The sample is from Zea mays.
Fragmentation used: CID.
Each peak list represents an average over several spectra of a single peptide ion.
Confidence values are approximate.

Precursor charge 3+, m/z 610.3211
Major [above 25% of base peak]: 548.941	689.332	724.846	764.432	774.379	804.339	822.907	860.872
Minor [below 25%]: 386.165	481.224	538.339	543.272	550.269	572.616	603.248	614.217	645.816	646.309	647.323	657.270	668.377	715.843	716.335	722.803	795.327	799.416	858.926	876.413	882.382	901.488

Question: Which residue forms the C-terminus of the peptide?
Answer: That is arginine (R).

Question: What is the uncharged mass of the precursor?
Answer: 1827.941 Da [(m/z − 1.00728) × 3].

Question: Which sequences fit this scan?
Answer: LAPVASAC[+57.0215]SAHPELLHR
Estimated probability: 99%

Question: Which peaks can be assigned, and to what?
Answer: y13^2 = 724.846 | y15^3 = 548.941 | y6 = 764.432 | y15^2 = 822.907 | y12^2 = 689.332 | y14^2 = 774.379 | y11^2 = 645.816 | y11^2 isotope = 646.309 | y7 = 901.488 | y16^3 = 572.616 | y13-H2O^2 = 715.843 | y4 = 538.339 | y13-NH3^2 = 716.335